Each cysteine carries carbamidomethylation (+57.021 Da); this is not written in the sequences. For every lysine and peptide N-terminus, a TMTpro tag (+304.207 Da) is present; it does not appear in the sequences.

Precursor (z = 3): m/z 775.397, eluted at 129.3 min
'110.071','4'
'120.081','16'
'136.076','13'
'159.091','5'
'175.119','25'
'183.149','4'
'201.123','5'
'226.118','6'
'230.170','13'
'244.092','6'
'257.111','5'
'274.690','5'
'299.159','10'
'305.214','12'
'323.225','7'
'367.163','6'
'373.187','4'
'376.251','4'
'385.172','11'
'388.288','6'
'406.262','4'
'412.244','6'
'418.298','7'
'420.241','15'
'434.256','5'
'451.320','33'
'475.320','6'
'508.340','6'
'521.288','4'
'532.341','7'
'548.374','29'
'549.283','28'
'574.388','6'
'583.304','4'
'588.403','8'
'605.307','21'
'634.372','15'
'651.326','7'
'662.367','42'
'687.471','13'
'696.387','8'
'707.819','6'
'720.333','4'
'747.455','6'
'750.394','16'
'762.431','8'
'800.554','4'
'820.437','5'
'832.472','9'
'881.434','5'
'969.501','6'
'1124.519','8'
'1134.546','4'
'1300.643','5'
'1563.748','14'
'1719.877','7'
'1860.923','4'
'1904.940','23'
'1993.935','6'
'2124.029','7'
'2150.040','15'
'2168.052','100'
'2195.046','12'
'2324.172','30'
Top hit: DYIYAVTPLLEDALMDR with a sodium ion in place of a proton (+21.982 Da) (unlocalised) (0.40)
Measured neutral mass: 2323.169 Da
Fragment annotation:
'110.071','4' (?)
'120.081','16' (?)
'136.076','13' (Imm-Y)
'159.091','5' (?)
'175.119','25' (y1)
'183.149','4' (?)
'201.123','5' (?)
'226.118','6' (?)
'230.170','13' (?)
'244.092','6' (?)
'257.111','5' (?)
'274.690','5' (?)
'299.159','10' (?)
'305.214','12' (cleaved tag)
'323.225','7' (?)
'367.163','6' (?)
'373.187','4' (?)
'376.251','4' (?)
'385.172','11' (?)
'388.288','6' (?)
'406.262','4' (?)
'412.244','6' (?)
'418.298','7' (?)
'420.241','15' (b1)
'434.256','5' (?)
'451.320','33' (?)
'475.320','6' (?)
'508.340','6' (?)
'521.288','4' (?)
'532.341','7' (?)
'548.374','29' (?)
'549.283','28' (?)
'574.388','6' (?)
'583.304','4' (b2)
'588.403','8' (?)
'605.307','21' (y5)
'634.372','15' (?)
'651.326','7' (?)
'662.367','42' (?)
'687.471','13' (?)
'696.387','8' (b3)
'707.819','6' (?)
'720.333','4' (y6)
'747.455','6' (?)
'750.394','16' (?)
'762.431','8' (?)
'800.554','4' (?)
'820.437','5' (?)
'832.472','9' (?)
'881.434','5' (?)
'969.501','6' (?)
'1124.519','8' (?)
'1134.546','4' (?)
'1300.643','5' (?)
'1563.748','14' (?)
'1719.877','7' (b12)
'1860.923','4' (?)
'1904.940','23' (y16)
'1993.935','6' (?)
'2124.029','7' (?)
'2150.040','15' (?)
'2168.052','100' (?)
'2195.046','12' (?)
'2324.172','30' (precursor)

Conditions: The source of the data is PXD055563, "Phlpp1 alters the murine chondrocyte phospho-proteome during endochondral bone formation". Origin (species): Mus musculus. Sample conditions: material: chondrocytes; extract: total protein (unenriched); fraction: 04. Peptides were produced with trypsin as the protease. Acquisition was done on Orbitrap Fusion Lumos.